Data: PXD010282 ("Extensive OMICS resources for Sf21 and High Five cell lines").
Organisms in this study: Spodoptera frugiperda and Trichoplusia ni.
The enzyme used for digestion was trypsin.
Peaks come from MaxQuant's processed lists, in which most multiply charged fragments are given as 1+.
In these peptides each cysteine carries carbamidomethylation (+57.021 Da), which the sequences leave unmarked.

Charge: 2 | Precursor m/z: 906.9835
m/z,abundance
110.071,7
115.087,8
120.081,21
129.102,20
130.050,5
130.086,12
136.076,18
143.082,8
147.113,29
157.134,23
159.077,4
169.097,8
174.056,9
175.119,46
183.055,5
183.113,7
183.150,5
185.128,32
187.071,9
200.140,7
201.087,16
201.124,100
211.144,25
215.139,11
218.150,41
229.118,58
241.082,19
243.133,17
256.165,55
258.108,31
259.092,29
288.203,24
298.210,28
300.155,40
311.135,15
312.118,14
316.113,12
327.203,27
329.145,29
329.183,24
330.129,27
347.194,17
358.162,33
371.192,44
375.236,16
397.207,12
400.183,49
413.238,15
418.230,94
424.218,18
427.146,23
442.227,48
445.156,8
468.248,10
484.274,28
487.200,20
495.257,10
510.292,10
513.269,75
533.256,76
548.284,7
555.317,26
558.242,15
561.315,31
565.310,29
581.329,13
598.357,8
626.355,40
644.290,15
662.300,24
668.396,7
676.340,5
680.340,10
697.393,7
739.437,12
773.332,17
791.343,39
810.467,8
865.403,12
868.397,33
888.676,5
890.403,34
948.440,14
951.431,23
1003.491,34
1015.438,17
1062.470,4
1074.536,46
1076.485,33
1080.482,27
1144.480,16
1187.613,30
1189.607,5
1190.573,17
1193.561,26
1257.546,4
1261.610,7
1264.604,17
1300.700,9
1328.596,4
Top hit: AAIADAIIALVEEN(+0.98)AEAK (prob. 99%)
Backbone bonds with an ion: 16 of 17 | Source protein: Coatomer subunit gamma (LOC118280356, A0A2H1WIN6) | Taxon: Spodoptera frugiperda | Observed mass: 1811.952 Da | Order taken from the database: none
Assignments: 147.113 is y1 | 218.150 is y2 | 347.194 is y3 | 418.230 is y4 | 533.256 is y5 | 662.300 is y6 | 791.343 is y7 | 890.403 is y8 | 1003.491 is y9 | 1074.536 is y10 | 1187.613 is y11 | 1300.700 is y12 | 143.082 is b2 | 256.165 is b3 | 327.203 is b4 | 442.227 is b5 | 513.269 is b6 | 626.355 is b7 | 739.437 is b8 | 810.467 is b9 | 129.102 is y1-18 | 130.086 is y1-17 | 200.140 is y2-18 | 201.124 is y2-17 | 329.183 is y3-18 | 644.290 is y6-18 | 773.332 is y7-18 | 424.218 is b5-18 | 495.257 is b6-18 | 115.087 is a2 | 598.357 is a7 | 157.134 is int. AI-28 | 159.077 is int. AD-28 | 185.128 is int. AI | 187.071 is int. AD | 201.087 is int. AE | 229.118 is int. VE | 241.082 is int. EE-18 | 258.108 is int. ADA | 259.092 is int. EE | 298.210 is int. AII | 300.155 is int. IAD | 316.113 is int. EN(+0.98)A | 358.162 is int. VEE | 371.192 is int. AIAD | 413.238 is int. DAII | 445.156 is int. EEN(+0.98)A